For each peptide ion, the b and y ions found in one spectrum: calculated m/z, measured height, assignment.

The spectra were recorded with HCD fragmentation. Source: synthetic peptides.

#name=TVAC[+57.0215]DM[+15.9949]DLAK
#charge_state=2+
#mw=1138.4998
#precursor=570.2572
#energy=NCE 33
147.1128 18 [y1]
201.1234 65 [b2]
272.1605 7 [b3]
331.2340 5 [y3]
432.1911 3 [b4]
434.6806 15 [y7++]
470.1992 13 [y8++]
593.2963 13 [y5]
708.3232 32 [y6]
868.3539 25 [y7]
939.3911 100 [y8]

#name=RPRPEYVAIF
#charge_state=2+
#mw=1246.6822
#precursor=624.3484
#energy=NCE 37
166.0863 43 [y1]
254.1611 8 [b2]
279.1703 12 [y2]
318.6824 42 [b5++]
400.2141 36 [b6++]
410.2623 3 [b3]
449.7483 55 [b7++]
485.2669 100 [b8++]
541.8089 16 [b9++]
741.3818 4 [y6]
799.4210 8 [b6]
838.4345 5 [y7]
898.4894 11 [b7]
969.5265 27 [b8]
994.5356 5 [y8]
1091.5884 16 [y9]

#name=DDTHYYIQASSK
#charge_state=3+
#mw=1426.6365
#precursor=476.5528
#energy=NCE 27
147.1128 13 [y1]
161.0921 1 [y3++]
196.6106 2 [y4++]
231.0612 9 [b2]
234.1448 18 [y2]
260.6399 7 [y5++]
317.1819 5 [y6++]
321.1768 30 [y3]
392.2140 80 [y4]
398.1508 6 [b6++]
454.6929 3 [b7++]
469.1678 13 [b4]
518.7222 1 [b8++]
520.2725 77 [y5]
548.7747 7 [y9++]
599.2986 24 [y10++]
632.2311 41 [b5]
633.3566 17 [y6]
656.8120 8 [y11++]
795.2944 100 [b6]
796.4199 3 [y7]
908.3785 23 [b7]
959.4833 8 [y8]
1036.4370 2 [b8]

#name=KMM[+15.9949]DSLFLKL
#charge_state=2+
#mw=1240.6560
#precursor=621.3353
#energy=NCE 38
132.1019 4 [y1]
260.1427 7 [b2]
260.1969 100 [y2]
305.1222 2 [b5++]
373.2809 11 [y3]
407.1781 6 [b3]
520.3494 5 [y4]
522.2051 18 [b4]
609.2371 18 [b5]
720.4655 3 [y6]
722.3212 58 [b6]
869.3896 43 [b7]
982.4736 11 [b8]

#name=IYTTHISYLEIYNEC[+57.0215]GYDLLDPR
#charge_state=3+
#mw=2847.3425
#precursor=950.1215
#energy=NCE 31
175.1190 8 [y1]
272.1717 100 [y2]
277.1547 2 [b2]
387.1987 5 [y3]
554.7582 1 [y9++]
611.3112 2 [b10++]
613.3668 5 [y5]
616.3090 5 [b5]
728.3937 5 [y6]
729.3930 12 [b6]
816.4250 6 [b7]
891.4570 4 [y7]
948.4785 11 [y8]
979.4883 9 [b8]
1092.5724 9 [b9]
1108.5092 14 [y9]
1221.6150 24 [b10]
1237.5518 4 [y10]
1334.6991 9 [b11]
1351.5947 5 [y11]
1497.7625 4 [b12]
1740.8479 2 [b14]

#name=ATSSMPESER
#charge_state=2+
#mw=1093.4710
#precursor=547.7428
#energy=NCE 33
173.0921 12 [b2]
175.1190 4 [y1]
260.1241 1 [b3]
304.1616 1 [y2]
309.1481 13 [y5++]
347.1561 2 [b4]
374.6683 2 [y6++]
391.1936 6 [y3]
478.1966 1 [b5]
520.2361 2 [y4]
617.2889 100 [y5]
748.3294 14 [y6]
835.3615 20 [y7]
922.3935 36 [y8]
1023.4412 1 [y9]

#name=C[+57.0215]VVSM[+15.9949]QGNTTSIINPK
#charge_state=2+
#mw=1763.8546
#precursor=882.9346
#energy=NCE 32
147.1128 20 [y1]
244.1656 59 [y2]
260.1064 100 [b2]
358.2085 44 [y3]
359.1747 26 [b3]
471.2926 21 [y4]
584.3766 15 [y5]
671.4086 16 [y6]
1044.5684 34 [y10]
1172.6270 22 [y11]
1406.6945 32 [y13]
1407.6606 20 [b13]
1505.7628 13 [y14]

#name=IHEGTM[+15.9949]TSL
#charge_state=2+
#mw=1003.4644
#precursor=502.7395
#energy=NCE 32
110.0706 13 [H immonium]
132.1019 72 [y1]
219.1339 100 [y2]
251.1503 87 [b2]
320.1816 9 [y3]
343.1523 24 [b6++]
380.1928 41 [b3]
393.6762 10 [b7++]
437.2143 10 [b4]
538.2620 54 [b5]
685.2974 80 [b6]
786.3451 35 [b7]
873.3771 15 [b8]
891.3876 3 [y8]

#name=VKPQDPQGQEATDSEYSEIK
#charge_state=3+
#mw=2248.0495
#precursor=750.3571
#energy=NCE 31
147.1128 22 [y1]
228.1707 65 [b2]
260.1969 28 [y2]
389.2395 8 [y3]
397.2138 4 [b7++]
425.7245 6 [b8++]
453.2820 6 [b4]
476.2715 31 [y4]
489.7538 12 [b9++]
554.2751 21 [b10++]
568.3090 37 [b5]
589.7936 7 [b11++]
639.3348 42 [y5]
640.3175 30 [b12++]
697.8309 4 [b13++]
741.3470 7 [b14++]
768.3774 23 [y6]
793.4203 22 [b7]
841.3812 15 [y15++]
850.4418 18 [b8]
855.4094 69 [y7]
898.8947 3 [y16++]
970.4364 75 [y8]
978.5003 20 [b9]
1011.4504 23 [y18++]
1071.4840 100 [y9]
1075.4978 5 [y19++]
1107.5430 15 [b10]
1142.5211 58 [y10]
1178.5801 8 [b11]
1271.5637 39 [y11]
1456.6438 5 [y13]
1681.7551 5 [y15]
1796.7821 4 [y16]

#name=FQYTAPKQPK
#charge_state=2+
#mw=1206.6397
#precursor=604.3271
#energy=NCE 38
147.1128 17 [y1]
244.1656 48 [y2]
276.1343 100 [b2]
299.1896 7 [y5++]
334.7081 4 [y6++]
372.2242 10 [y3]
439.1976 6 [b3]
500.3191 8 [y4]
597.3719 84 [y5]
668.4090 27 [y6]
769.4567 31 [y7]
932.5200 41 [y8]

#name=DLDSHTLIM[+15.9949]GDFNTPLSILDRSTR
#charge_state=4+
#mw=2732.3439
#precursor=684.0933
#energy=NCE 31
175.1190 10 [y1]
229.1183 16 [b2]
260.1535 10 [y4++]
386.5594 11 [y10+++]
448.2296 3 [b8++]
474.2671 4 [y8++]
519.2997 16 [y4]
530.8091 5 [y9++]
568.2361 4 [b5]
579.3355 100 [y10++]
629.8593 45 [y11++]
669.2839 24 [b6]
686.8808 70 [y12++]
760.4150 91 [y13++]
782.3679 41 [b7]
817.9285 15 [y14++]
835.7516 16 [y22+++]
846.4392 82 [y15++]
895.4520 45 [b8]
919.9569 28 [y16++]
1214.5358 12 [b11]

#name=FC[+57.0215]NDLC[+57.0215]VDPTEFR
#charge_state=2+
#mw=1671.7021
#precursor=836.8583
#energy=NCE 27
175.1190 6 [y1]
308.1064 39 [b2]
322.1874 17 [y2]
422.1493 6 [b3]
451.2299 4 [y3]
512.2318 1 [y8++]
537.1762 31 [b4]
552.2776 3 [y4]
568.7739 1 [y9++]
649.3304 100 [y5]
683.3088 1 [y11++]
763.3242 5 [y12++]
764.3574 50 [y6]
810.2909 5 [b6]
863.4258 30 [y7]
909.3593 4 [b7]
1023.4564 62 [y8]
1136.5405 20 [y9]
1222.4867 1 [b10]
1251.5674 13 [y10]
1351.5293 1 [b11]
1365.6104 29 [y11]
1498.5978 1 [b12]
1525.6410 1 [y12]

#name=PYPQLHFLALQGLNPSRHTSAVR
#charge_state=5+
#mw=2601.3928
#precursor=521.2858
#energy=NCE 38
175.1190 52 [y1]
261.1234 34 [b2]
368.6925 7 [b6++]
413.7357 6 [y7++]
432.2565 11 [y4]
442.2267 16 [b7++]
457.2518 8 [y8++]
498.7687 8 [b8++]
505.7781 100 [y9++]
533.3042 15 [y5]
534.2873 28 [b9++]
562.7996 61 [y10++]
599.3188 6 [b5]
619.3416 8 [y11++]
647.8524 45 [y12++]
670.3631 16 [y6]
711.8817 21 [y13++]
768.4237 11 [y14++]
803.9423 9 [y15++]